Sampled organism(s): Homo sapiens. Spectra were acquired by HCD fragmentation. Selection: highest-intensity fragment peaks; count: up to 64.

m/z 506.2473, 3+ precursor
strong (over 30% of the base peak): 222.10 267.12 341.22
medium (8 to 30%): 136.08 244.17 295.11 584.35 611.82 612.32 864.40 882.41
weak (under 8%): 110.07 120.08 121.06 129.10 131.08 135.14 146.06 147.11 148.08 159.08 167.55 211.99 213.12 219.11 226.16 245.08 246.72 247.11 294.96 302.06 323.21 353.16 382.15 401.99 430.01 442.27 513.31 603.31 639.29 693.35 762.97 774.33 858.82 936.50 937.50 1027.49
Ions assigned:
147.11  y1
244.17  y2
341.22  y3
442.27  y4
513.31  y5
584.35  y6
936.50  y9
611.82  y12²⁺
693.35  y13²⁺
295.11  b2
382.15  b3
129.10  y1-H2O
226.16  y2-H2O
323.21  y3-H2O
213.12  y4-NH3²⁺
267.12  a2
131.08  SA-CO internal
159.08  SA internal
353.16  QSH internal
110.07  imm H
136.08  imm Y
612.32  y12²⁺+i
937.50  y9+i
Best candidate: MYSAQSHQAATPPK (very high, 99%)
Modified residues: none
Error: +4.0 ppm
Share of listed intensity explained: 77%
Protein's organism: Homo sapiens
Precursor neutral mass: 1515.720 Da